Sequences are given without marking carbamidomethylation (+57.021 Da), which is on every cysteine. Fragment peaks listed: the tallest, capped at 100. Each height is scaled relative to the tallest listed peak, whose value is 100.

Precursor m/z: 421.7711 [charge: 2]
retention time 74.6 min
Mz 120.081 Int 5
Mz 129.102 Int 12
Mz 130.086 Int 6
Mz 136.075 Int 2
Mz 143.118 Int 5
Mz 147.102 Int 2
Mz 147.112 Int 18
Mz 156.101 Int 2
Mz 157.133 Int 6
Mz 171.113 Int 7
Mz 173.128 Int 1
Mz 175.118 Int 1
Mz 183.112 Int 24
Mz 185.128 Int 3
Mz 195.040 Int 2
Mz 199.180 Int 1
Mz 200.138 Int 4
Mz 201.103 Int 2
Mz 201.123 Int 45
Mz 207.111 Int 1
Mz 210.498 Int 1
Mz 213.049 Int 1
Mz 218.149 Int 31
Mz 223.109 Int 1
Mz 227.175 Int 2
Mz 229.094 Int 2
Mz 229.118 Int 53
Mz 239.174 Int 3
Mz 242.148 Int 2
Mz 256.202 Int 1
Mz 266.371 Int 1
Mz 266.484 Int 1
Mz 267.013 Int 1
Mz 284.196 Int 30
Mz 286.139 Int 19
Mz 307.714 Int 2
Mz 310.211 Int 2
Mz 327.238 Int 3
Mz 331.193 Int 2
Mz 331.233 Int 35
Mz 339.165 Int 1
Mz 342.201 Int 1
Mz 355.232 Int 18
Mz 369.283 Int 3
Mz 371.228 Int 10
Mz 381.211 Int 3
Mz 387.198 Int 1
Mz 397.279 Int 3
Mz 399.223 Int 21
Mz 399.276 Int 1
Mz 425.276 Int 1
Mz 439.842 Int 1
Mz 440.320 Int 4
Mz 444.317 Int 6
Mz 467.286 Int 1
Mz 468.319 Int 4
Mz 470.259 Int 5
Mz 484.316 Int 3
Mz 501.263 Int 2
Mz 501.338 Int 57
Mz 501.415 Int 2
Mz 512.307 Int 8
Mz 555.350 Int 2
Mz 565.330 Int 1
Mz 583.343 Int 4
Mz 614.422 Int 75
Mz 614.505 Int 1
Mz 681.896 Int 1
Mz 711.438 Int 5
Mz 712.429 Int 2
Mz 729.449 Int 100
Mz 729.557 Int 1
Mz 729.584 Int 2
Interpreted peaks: 147.112: y1 +K, 218.149: y2 +A, 331.233: y3 +L, 444.317: y4 +I, 501.338: y5 +G, 614.422: y6 +I, 307.714: y6^2+, 729.449: y7 +D, 229.118: b2 +ID, 342.201: b3 +I, 399.223: b4 +G, 512.307: b5 +I, 129.102: y1-18, 130.086: y1-17, 200.138: y2-18, 484.316: y5-17, 711.438: y7-18, 712.429: y7-17, 381.211: b4-18, 201.123: a2, 371.228: a4, 143.118: internal-IG-28, 157.133: internal-LA-28, 171.113: internal-IG, 185.128: internal-LA, 199.180: internal-IL-28, 227.175: internal-IL, 284.196: internal-IGI, 286.139: internal-DIG, 355.232: internal-GILA, 397.279: internal-IGIL
First choice: IDIGILAK
Estimated probability: 99%
Mods: none
Chemical formula: C39H71N9O11
Calculated monoisotopic mass: 841.5273 Da
Precursor error: +0.4 ppm
Matched intensity: 85%
Bond coverage: 7 of 7
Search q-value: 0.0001
Species: Marchantia polymorpha
Measured neutral mass: 841.528 Da
Stretches of unproven order: none

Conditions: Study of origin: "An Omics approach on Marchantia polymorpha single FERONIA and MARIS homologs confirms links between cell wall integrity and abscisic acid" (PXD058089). The sample material stems from Marchantia polymorpha. Sample details: run type: fraction series; material: thallus with rhizoids; pooled conditions: Tak-1, Tak-2, Mpfer-1, Mpmri-1; extract: strong cation exchange fractionation; fraction: SCX fraction 7. Proteins were subjected to digestion with trypsin. Instrument and fragmentation method: Q Exactive Plus, HCD.